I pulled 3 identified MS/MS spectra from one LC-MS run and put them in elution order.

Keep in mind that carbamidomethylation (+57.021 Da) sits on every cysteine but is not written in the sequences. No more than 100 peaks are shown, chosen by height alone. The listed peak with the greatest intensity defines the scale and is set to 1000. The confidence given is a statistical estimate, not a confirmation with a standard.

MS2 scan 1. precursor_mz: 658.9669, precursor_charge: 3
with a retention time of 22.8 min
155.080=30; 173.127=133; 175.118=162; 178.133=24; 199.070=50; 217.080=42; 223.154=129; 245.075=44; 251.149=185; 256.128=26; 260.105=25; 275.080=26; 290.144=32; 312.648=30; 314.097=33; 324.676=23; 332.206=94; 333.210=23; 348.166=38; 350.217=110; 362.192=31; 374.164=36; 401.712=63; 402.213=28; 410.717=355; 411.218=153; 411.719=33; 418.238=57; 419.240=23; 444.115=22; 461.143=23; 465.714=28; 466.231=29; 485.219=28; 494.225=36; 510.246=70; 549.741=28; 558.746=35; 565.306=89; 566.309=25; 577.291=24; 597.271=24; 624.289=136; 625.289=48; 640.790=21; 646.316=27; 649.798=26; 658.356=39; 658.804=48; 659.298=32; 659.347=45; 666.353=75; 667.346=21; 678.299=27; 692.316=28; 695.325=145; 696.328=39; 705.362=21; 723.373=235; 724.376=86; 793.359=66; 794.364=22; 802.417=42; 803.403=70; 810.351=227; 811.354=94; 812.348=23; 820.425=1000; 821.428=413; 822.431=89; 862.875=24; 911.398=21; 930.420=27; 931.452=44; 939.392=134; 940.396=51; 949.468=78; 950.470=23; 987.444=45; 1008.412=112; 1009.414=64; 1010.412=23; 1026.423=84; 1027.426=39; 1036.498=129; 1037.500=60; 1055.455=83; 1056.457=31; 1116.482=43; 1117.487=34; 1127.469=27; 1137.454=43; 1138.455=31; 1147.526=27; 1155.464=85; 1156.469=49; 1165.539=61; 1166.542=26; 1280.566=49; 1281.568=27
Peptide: HLVCNADESEPGTFKDR, probability 99%
Mods: only the fixed ones
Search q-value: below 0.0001
Organism: Flavobacterium johnsoniae
Order taken from the database: H1-L2
Peak labels:
  820.425 y7
  821.428 y7+i
  410.717 y7^2
  723.373 y6
  810.351 b7
  251.149 b2
  175.118 y1
  411.218 y7^2+i
  695.325 b6
  624.289 b5
  939.392 b8
  1036.498 y9
  223.154 a2
  1008.412 b9-H2O
  350.217 b3
  332.206 b3-H2O
  811.354 b7+i
  822.431 y7+2i
  565.306 y4
  724.376 y6+i
  1155.464 b10
  1026.423 b9
  949.468 y8
  666.353 y5
  510.246 b4
  803.403 y7-NH3
  1009.414 b9-H2O+i
  401.712 y7-H2O^2
  1165.539 y10
  1037.500 y9+i
  418.238 y3
  940.396 b8+i
  199.070 int ES-H2O
  1280.566 y11
  1156.469 b10+i
  625.289 b5+i
  245.075 int DE
  931.452 y8-H2O
  1137.454 b10-H2O
  802.417 y7-H2O
  217.080 int ES
  1027.426 b9+i
  696.328 b6+i
  348.166 b6^2
  411.719 y7^2+2i
  290.144 y2
  362.192 y6^2
  1138.455 b10-H2O+i
  155.080 int PG
  312.648 b5^2
  466.231 y8-H2O^2
  402.213 y7-H2O^2+i
  678.299 b6-NH3
  1147.526 y10-H2O
  1281.568 y11+i
  1127.469 a10
  646.316 int PGTFKD
  256.128 int PGT
  1166.542 y10+i
  275.080 int CN
  566.309 y4+i
  260.105 int VC
  862.875 y15^2
  461.143 int CNAD
  950.470 y8+i
  333.210 b3-H2O+i
  419.240 y3+i
  324.676 y5-H2O^2
  1010.412 b9-H2O+2i
  705.362 y6-H2O
  640.790 y11^2
  911.398 a8

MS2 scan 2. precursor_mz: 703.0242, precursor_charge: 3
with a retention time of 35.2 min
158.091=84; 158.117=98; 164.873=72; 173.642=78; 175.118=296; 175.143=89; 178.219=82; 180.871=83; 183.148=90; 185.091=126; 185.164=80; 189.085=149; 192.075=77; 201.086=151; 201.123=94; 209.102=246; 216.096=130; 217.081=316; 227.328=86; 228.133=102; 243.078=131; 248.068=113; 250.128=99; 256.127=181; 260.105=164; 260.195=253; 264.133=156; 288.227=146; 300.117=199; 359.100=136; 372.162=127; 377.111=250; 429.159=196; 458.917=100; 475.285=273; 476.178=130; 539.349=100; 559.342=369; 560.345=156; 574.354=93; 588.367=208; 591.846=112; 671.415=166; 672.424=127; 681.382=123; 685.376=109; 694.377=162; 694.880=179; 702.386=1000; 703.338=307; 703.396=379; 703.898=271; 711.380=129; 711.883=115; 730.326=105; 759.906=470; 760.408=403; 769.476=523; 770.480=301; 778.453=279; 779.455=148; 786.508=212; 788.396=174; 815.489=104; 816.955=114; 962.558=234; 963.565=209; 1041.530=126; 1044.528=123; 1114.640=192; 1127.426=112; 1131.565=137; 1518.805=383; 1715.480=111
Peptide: VCSELPSDEKFNLISQIK, probability 99%
Mods: only the fixed ones
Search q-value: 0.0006
Organism: Flavobacterium johnsoniae
Order taken from the database: V1-C2, S3-E4, S7-K10, N12-L13, S15-Q16, I17-K18
Peak labels:
  759.906 y13^2
  760.408 y13^2+i
  1518.805 y13
  475.285 y4
  260.195 y2
  377.111 int CSE
  962.558 y8
  963.565 y8+i
  588.367 y5
  300.117 int PSD
  429.159 int PSDE
  260.105 b2
  359.100 int CSE-H2O
  476.178 b4
  711.380 y12^2
  711.883 y12^2+i
  815.489 y7

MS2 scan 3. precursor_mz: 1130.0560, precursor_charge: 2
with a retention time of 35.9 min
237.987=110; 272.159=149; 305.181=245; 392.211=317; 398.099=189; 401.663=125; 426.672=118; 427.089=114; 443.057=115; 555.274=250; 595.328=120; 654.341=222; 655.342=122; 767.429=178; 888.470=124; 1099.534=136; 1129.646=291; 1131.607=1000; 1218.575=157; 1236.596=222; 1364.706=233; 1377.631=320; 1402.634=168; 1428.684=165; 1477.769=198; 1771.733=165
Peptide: GLTM[Oxidation]DALIKEM[Oxidation]EQIVYSGTK, probability 90%
Mods: oxidation on M4 and oxidation on M11
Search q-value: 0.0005
Organism: Flavobacterium johnsoniae
Order taken from the database: G1-T3, M4-I8, K9-Q13, G18-K20
Peak labels:
  392.211 y4
  555.274 y5
  305.181 y3
  654.341 y6
  1236.596 y11-CH4SO
  767.429 y7
  1428.684 y12
  1218.575 b11-NH3
  272.159 b3
  655.342 y6+i

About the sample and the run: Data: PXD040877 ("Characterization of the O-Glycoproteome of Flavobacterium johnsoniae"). Biological source: Flavobacterium johnsoniae UW101. The sample: strain: UW101; material: soluble fraction; extract: SDS-PAGE gel bands, trypsin digest. Peptides were produced with trypsin as the protease. Spectra from Orbitrap Fusion Lumos.